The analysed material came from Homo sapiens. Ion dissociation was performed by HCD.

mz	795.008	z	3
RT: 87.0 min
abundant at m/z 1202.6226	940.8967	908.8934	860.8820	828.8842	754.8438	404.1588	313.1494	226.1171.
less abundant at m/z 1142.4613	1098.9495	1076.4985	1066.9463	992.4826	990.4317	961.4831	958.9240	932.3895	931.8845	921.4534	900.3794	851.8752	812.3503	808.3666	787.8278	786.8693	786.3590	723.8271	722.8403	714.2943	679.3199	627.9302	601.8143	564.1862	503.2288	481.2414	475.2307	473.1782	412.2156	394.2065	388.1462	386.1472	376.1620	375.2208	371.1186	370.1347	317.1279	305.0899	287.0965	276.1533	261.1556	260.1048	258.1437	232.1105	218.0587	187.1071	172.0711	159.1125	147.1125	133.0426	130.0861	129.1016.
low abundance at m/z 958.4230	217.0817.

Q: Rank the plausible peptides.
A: VSGC[+57.0215]VC[+57.0215]PDGLM[+15.9949]DDGRGGC[+57.0215]VVEK
Assignment confidence: 0.99

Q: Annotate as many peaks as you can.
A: 147.11 (y1), 276.15 (y2), 375.22 (y3), 961.48 (y9), 481.24 (y9++), 1076.50 (y10), 754.84 (y14++), 812.35 (y15++), 860.88 (y16++), 940.90 (y17++), 990.43 (y18++), 1098.95 (y20++), 1142.46 (y21++), 187.11 (b2), 404.16 (b4), 503.23 (b5), 129.10 (y1-H2O), 130.09 (y1-NH3), 258.14 (y2-H2O), 722.84 (y14-CH4SO++), 828.88 (y16-CH4SO++), 851.88 (y16-H2O++), 908.89 (y17-CH4SO++), 931.88 (y17-H2O++), 932.39 (y17-NH3++), 226.12 (b3-H2O), 386.15 (b4-H2O), 159.11 (a2), 376.16 (a4), 475.23 (a5), 218.06 (internal GC[+57.0215]), 232.11 (internal C[+57.0215]V-CO), 260.10 (internal C[+57.0215]V), 305.09 (internal SGC[+57.0215]), 317.13 (internal GC[+57.0215]V), 133.04 (imm. C(cam))

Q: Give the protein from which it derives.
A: Mucin-2 (MUC2, Q02817), residues 797 to 818.

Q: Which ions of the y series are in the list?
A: y1, y2, y3, y9, y10, y14, y15, y16, y17, y18, y20 and y21.

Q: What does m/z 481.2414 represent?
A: m/z: 481.2414 | Ion: y9++ | Description: the last 9 residues (GRGGCVVEK), charge 2+